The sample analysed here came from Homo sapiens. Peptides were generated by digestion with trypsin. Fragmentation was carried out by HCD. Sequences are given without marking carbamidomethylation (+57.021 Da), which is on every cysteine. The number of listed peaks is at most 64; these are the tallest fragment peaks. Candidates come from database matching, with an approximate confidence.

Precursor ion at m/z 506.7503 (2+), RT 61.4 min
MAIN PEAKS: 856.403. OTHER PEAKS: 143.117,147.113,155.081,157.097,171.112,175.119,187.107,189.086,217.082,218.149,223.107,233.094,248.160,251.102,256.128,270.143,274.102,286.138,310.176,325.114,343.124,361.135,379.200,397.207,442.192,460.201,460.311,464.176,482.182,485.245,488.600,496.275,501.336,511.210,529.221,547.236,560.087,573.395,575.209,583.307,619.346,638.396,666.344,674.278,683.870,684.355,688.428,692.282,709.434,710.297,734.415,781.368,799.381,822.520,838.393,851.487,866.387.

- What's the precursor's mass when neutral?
  Using (m/z − 1.00728) × 2, the mass is 1011.486 Da.

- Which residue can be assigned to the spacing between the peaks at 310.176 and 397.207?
  Taking the difference yields 87.031, in agreement with serine (S), residue mass 87.032.

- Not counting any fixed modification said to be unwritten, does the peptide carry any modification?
  Yes, the peptide bears carbamylation on the N-terminus.

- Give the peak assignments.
  147.11 is y1, 310.18 is y2, 397.21 is y3, 496.28 is y4, 583.31 is y5, 684.36 is y6, 799.38 is y7, 856.40 is y8, 157.10 is b1, 866.39 is b8, 379.20 is y3-H2O, 666.34 is y6-H2O, 781.37 is y7-H2O, 838.39 is y8-H2O, 187.11 is int. SV, 189.09 is int. TS, 217.08 is int. DT, 223.11 is int. SY-CO, 251.10 is int. SY, 274.10 is int. GDT, 361.14 is int. GDTS

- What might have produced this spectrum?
  [+43.0058]-IGDTSVSYK, very high
Probable second peptide in the scan: GPEDTAQLAHAVLAK, 3+, precursor 507.61. Ions: 155.08 is b2, 218.15 is y2, 501.34 is y5, 638.40 is y6, 709.43 is y7, 822.52 is y8